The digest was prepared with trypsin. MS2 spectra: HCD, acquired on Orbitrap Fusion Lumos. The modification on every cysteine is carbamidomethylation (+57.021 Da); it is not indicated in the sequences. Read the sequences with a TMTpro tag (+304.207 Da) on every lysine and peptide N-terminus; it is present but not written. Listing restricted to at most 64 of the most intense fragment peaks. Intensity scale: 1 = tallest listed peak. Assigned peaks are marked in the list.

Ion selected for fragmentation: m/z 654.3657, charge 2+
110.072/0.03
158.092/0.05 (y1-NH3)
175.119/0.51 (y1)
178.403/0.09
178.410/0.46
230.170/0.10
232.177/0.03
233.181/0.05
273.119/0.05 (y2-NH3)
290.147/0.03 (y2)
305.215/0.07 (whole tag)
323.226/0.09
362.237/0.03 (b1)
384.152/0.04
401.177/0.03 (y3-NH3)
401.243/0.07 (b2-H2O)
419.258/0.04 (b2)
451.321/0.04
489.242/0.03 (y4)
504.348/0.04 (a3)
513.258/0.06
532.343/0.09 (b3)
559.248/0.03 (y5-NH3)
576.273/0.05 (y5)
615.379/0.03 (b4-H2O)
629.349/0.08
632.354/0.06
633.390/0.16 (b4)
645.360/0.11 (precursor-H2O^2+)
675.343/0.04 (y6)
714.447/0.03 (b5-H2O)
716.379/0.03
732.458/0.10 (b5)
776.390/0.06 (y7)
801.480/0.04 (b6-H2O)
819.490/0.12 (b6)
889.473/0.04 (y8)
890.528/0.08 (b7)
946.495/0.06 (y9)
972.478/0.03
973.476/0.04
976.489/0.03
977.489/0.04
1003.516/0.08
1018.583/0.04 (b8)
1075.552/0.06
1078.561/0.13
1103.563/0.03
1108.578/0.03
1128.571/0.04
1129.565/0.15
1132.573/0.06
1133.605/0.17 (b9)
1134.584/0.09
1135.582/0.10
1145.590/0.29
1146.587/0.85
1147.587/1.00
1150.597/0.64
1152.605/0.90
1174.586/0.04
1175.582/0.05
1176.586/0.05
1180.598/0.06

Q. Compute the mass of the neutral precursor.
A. Mass (neutral) 1306.717 Da, computed as (m/z − 1.00728) × 2.

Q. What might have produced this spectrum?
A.
1) GGLTVSAQDR (very strong, 99%)

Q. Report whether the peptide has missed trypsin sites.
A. No missed sites.

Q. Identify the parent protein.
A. Motile sperm domain-containing protein 2 (MOSPD2, Q8NHP6), residues 395 to 404.

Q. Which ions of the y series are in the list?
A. y1, y2, y4, y5, y6, y7, y8 and y9.

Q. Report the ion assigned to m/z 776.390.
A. The ion at m/z 776.390 is y7, corresponding to the last 7 residues (TVSAQDR), charge 1+.